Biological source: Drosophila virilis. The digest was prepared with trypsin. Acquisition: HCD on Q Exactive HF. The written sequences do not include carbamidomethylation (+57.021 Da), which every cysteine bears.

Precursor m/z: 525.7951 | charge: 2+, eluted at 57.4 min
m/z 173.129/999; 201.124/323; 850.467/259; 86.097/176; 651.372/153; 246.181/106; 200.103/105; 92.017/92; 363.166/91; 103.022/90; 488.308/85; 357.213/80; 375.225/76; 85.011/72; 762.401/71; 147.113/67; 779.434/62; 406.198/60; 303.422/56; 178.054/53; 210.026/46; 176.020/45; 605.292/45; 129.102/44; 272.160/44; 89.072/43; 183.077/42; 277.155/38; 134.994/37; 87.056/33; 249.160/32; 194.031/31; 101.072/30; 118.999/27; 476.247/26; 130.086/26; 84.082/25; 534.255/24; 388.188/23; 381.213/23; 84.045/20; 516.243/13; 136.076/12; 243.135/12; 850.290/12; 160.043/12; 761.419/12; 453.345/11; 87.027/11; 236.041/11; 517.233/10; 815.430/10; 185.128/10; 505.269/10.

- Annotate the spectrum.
  y1 +K = 147.11, y2 +V = 246.18, y3 +E = 375.23, y4 +I = 488.31, y5 +Y = 651.37, y6 +Q = 779.43, y7 +A = 850.47, b2 +SL = 201.12, b3 +A = 272.16, y1-H2O = 129.10, y1-NH3 = 130.09, y3-H2O = 357.21, y6-H2O = 761.42, y6-NH3 = 762.40, y6-H2O++ = 381.21, a2 = 173.13, int. LA = 185.13, int. AQ = 200.10, int. IE = 243.14, int. YI-CO = 249.16, int. YI = 277.16, int. AQY = 363.17, int. YIE-H2O = 388.19, int. YIE = 406.20, int. LAQY = 476.25, int. YIEV = 505.27, int. QYIE = 534.26, imm(E-H2O) = 84.05, imm(K-NH3) = 84.08, imm(L/I) = 86.10, imm(Q) = 101.07, imm(Y) = 136.08

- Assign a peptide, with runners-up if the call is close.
  1) SLAQYIEVK (confidence 99%)

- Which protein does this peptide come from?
  [histone H3]-lysine(36) N-trimethyltransferase (Dvir\GJ13235, B4LGJ8), residues 1742 to 1750.

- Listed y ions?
  y1, y2, y3, y4, y5, y6 and y7.

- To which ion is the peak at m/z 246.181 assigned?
  m/z 246.181 is y2: the last 2 residues (VK), charge 1+.